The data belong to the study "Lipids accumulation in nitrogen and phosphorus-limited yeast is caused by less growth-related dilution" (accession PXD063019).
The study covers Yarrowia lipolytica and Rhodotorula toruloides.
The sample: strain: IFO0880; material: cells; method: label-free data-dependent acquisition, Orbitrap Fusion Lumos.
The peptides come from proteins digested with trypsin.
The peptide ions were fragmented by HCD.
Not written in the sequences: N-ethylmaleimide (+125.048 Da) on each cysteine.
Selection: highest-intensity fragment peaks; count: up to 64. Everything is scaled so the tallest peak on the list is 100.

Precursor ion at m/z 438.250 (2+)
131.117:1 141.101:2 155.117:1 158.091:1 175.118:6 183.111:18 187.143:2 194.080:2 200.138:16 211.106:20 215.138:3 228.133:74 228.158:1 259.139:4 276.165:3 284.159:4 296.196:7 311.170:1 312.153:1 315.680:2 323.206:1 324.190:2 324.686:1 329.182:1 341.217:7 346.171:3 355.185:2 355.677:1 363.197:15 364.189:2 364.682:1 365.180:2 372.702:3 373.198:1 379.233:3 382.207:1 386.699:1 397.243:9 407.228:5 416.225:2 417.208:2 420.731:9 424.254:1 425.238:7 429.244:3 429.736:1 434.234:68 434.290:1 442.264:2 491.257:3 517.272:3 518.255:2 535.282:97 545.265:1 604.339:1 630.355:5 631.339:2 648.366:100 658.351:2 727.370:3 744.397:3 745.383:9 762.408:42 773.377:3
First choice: LNLTASTR
Probability: 99%
PTMs: none | Molecular formula: C36H66N12O13 | Calculated mass: 874.4872 Da | Share of listed intensity explained: 85% | Bonds covered: 7 of 7 | Observed mass: 874.485 Da | Residues whose order the peaks leave open: none
Ion assignments: y6 (648.366), y5 (535.282), b2 (228.133), y4 (434.234), y7 (762.408), b2-NH3 (211.106), a2 (200.138), y3 (363.197), y7-NH3 (745.383), b3 (341.217), b4-NH3 (425.238), y1 (175.118), y6-H2O (630.355), y2-NH3 (259.139), y7-H2O^2+ (372.702), precursor-H2O^2+ (429.244), y7-H2O (744.397), y5-H2O (517.272), y3-NH3 (346.171), internal LT (215.138), y2 (276.165), y6-H2O^2+ (315.680), b3-NH3 (324.190), internal LT-CO (187.143), y4-NH3 (417.208), b4 (442.264), y4-H2O (416.225), y6-NH3 (631.339), y5-NH3 (518.255), y1-NH3 (158.091), b4-H2O (424.254), y6^2+ (324.686), internal NLT-H2O (311.170), internal NLT (329.182), precursor-NH3^2+ (429.736), b3-H2O (323.206), y7-NH3^2+ (373.198)